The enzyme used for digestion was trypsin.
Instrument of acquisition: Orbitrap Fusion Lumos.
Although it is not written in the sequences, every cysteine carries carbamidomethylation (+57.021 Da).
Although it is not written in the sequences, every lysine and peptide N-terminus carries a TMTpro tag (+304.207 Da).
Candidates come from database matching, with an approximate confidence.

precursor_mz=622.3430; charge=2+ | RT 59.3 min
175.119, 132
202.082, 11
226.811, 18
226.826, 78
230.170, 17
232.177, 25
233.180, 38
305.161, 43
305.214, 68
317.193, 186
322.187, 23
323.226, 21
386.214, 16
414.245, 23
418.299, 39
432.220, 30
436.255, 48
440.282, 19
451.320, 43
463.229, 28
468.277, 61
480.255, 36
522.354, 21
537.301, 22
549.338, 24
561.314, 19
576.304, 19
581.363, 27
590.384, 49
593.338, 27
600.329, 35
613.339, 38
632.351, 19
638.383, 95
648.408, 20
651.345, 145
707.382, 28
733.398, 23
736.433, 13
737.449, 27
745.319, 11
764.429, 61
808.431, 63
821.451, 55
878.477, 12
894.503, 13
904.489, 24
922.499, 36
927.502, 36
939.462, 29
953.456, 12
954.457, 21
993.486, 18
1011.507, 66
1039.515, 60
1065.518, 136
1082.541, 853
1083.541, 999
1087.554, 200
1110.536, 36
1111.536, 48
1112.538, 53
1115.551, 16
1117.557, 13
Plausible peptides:
* MTNIGTFR	firm
Modified residues: only the fixed ones
Molecular formula: C48[13C]7H91N13[15N]2O15S
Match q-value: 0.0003
Measured neutral mass: 1242.671 Da
Matched peaks:
175.119, 132 = y1
202.082, 11 = ?
226.811, 18 = ?
226.826, 78 = ?
230.170, 17 = ?
232.177, 25 = ?
233.180, 38 = ?
305.161, 43 = y2-NH3
305.214, 68 = tag ion
317.193, 186 = ?
322.187, 23 = y2
323.226, 21 = ?
386.214, 16 = ?
414.245, 23 = ?
418.299, 39 = ?
432.220, 30 = ?
436.255, 48 = b1
440.282, 19 = ?
451.320, 43 = ?
463.229, 28 = y4-NH3
468.277, 61 = ?
480.255, 36 = y4
522.354, 21 = ?
537.301, 22 = b2
549.338, 24 = ?
561.314, 19 = ?
576.304, 19 = ?
581.363, 27 = ?
590.384, 49 = ?
593.338, 27 = y5
600.329, 35 = ?
613.339, 38 = precursor-H2O^2+
632.351, 19 = ?
638.383, 95 = ?
648.408, 20 = ?
651.345, 145 = b3
707.382, 28 = y6
733.398, 23 = ?
736.433, 13 = a4
737.449, 27 = ?
745.319, 11 = ?
764.429, 61 = b4
808.431, 63 = y7
821.451, 55 = b5
878.477, 12 = ?
894.503, 13 = a6
904.489, 24 = b6-H2O
922.499, 36 = b6
927.502, 36 = ?
939.462, 29 = ?
953.456, 12 = ?
954.457, 21 = ?
993.486, 18 = ?
1011.507, 66 = ?
1039.515, 60 = ?
1065.518, 136 = ?
1082.541, 853 = ?
1083.541, 999 = ?
1087.554, 200 = ?
1110.536, 36 = ?
1111.536, 48 = ?
1112.538, 53 = ?
1115.551, 16 = ?
1117.557, 13 = ?